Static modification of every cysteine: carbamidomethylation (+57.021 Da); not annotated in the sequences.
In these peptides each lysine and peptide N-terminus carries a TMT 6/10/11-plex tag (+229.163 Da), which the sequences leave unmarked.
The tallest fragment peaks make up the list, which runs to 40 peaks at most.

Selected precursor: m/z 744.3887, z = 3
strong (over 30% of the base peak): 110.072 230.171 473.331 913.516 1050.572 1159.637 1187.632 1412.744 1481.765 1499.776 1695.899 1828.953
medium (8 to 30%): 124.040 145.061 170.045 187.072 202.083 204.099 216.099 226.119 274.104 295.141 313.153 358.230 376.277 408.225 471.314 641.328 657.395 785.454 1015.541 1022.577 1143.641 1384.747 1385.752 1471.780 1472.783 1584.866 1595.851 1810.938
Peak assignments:
| m/z | ion |
|---|---|
| 204.099 | y2 |
| 358.230 | b1 |
| 471.314 | b2 |
| 657.395 | b3 |
| 785.454 | b4 |
| 913.516 | b5 |
| 1050.572 | b6 |
| 1187.632 | b7 |
| 1412.744 | b9 |
| 1499.776 | b10 |
| 187.072 | y2-NH3 |
| 274.104 | y3-NH3 |
| 1481.765 | b10-H2O |
| 1695.899 | b12-H2O |
| 1810.938 | b13-NH3 |
| 1022.577 | a6 |
| 1159.637 | a7 |
| 1384.747 | a9 |
| 1471.780 | a10 |
| 202.083 | internal-SN |
| 216.099 | internal-QS |
| 226.119 | internal-PQ |
| 295.141 | internal-PQS-H2O |
| 313.153 | internal-PQS |
| 641.328 | internal-PQSITN |
| 110.072 | immonium H |
| 230.171 | tag ion |
| 1385.752 | a9 isotope |
| 1472.783 | a10 isotope |
Suggested sequence: QLWQQHHPQSITNLSNA
Match confidence: firm, 99%
PTMs: only the fixed ones
Theoretical neutral mass: 2230.1446 Da
Explained intensity: 81%
Bonds covered: 10 of 16
Source protein: Protein strawberry notch homolog 1 (SBNO1, A3KN83)
Location: 1377-1393
Stretches of unproven order: P8-Q9, I11-S15, N16-A17

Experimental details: The specimen is from Homo sapiens. Recorded for this sample: strain: iPSC line with NKX2-1 GFP and SFTPC tdTomato reporters; material: iPSC-derived alveolar epithelial type 2 cells; genotype: doxycycline-inducible KRAS G12D in AAVS1; extract: whole proteome; tmt mix: doxycycline vs vehicle. Enzymatic digestion was performed using trypsin. MS instrument: Q Exactive HF-X. Peaks come from MaxQuant's processed lists, in which most multiply charged fragments are given as 1+.